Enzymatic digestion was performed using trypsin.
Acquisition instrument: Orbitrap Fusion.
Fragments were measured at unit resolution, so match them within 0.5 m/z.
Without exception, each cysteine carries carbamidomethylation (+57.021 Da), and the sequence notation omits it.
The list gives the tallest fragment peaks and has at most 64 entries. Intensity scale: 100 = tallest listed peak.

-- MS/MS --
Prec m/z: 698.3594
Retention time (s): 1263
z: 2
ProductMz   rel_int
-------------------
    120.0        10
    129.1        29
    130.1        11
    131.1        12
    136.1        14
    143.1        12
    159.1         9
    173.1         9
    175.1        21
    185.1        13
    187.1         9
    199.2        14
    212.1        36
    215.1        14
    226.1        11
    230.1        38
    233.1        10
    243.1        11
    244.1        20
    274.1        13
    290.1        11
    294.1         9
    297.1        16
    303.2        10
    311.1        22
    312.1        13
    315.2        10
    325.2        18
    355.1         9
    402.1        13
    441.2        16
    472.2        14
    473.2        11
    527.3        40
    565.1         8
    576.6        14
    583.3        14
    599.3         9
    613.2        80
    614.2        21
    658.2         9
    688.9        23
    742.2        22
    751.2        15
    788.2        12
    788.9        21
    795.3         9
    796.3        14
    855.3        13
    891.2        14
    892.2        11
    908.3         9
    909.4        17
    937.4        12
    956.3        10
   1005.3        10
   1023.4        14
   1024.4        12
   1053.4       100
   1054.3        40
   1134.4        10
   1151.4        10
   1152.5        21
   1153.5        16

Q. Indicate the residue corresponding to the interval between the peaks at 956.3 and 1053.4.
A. The two peaks differ by 97.1; this matches proline (P), residue mass 97.1.

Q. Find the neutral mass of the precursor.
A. Using (m/z − 1.00728) × 2, the mass is 1394.704 Da.

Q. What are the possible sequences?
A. AASLPTLEPPEDR
Probability: 99%

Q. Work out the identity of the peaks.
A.
mz,ion
1053.4,y9
613.2,y5
527.3,y9++
1054.3,y9 iso1
230.1,b3
212.1,b3-H2O
742.2,y6
614.2,y5 iso1
175.1,y1
325.2,b4-H2O
855.3,y7
402.1,y3-NH3
143.1,b2
290.1,y2
315.2,a4
956.3,y8

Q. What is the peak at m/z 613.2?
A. The ion observed at m/z 613.2 is y5. It represents the last 5 residues (PPEDR), charge 1+.